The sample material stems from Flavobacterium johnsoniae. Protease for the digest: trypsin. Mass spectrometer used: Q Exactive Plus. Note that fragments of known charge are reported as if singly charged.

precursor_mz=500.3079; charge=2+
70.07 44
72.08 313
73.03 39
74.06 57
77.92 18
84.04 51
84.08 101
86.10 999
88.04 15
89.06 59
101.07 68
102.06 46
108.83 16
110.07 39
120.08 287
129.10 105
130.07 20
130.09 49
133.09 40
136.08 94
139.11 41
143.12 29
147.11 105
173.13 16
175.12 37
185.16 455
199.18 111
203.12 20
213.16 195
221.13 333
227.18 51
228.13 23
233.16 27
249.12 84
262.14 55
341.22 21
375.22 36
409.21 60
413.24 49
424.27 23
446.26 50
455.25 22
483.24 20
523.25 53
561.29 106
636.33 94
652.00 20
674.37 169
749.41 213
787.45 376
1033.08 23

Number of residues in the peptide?
The peptide has 9 residues.

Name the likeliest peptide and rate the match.
VIIIDALS(+27.99)K, 0.90

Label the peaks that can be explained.
147.11 -> y1, 262.14 -> y2, 375.22 -> y3, 446.26 -> y4, 561.29 -> y5, 674.37 -> y6, 787.45 -> y7, 213.16 -> b2, 129.10 -> y1-H2O, 130.09 -> y1-NH3, 185.16 -> a2, 199.18 -> int. II-CO, 227.18 -> int. II, 413.24 -> int. IIDA, 72.08 -> Imm-V, 84.08 -> Imm-K-NH3, 86.10 -> Imm-L/I, 88.04 -> Imm-D

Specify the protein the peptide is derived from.
prolyl oligopeptidase (SAMN05444388_101632, A0A1M5GZK3), residues 167 to 175.

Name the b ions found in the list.
b2.

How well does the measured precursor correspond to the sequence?
0.0 ppm, based on a calculated m/z of 500.3079.